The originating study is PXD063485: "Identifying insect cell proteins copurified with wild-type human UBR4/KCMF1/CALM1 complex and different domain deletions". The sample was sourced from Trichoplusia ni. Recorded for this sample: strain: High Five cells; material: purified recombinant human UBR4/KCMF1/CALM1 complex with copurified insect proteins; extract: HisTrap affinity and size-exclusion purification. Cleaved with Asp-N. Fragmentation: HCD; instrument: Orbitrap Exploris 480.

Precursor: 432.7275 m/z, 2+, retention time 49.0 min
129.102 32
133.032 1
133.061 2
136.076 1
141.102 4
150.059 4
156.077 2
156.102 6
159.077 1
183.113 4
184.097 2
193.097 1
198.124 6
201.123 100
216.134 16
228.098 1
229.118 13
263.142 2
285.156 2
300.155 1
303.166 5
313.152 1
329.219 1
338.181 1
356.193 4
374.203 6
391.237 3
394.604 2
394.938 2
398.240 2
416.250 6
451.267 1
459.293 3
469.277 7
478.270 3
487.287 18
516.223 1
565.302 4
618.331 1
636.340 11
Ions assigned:
150.059 → y1
263.142 → y2
391.237 → y3
478.270 → y4
565.302 → y5
636.340 → y6
229.118 → b2
300.155 → b3
618.331 → y6-H2O
201.123 → a2
159.077 → internal AS
198.124 → internal SK-H2O
216.134 → internal SK
285.156 → internal SSK-H2O
303.166 → internal SSK
329.219 → internal SKI
374.203 → internal ASSK
416.250 → internal SSKI
Suggested sequence: DIASSKIM
How sure: 99%
Lower-ranked matches: nothing close
Mods: none
Formula: C36H65N9O13S
Theoretical neutral mass: 863.4423 Da
Precursor mass error: -2.1 ppm
Bonds covered: 6 of 7
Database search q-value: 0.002
Protein's organism: Trichoplusia ni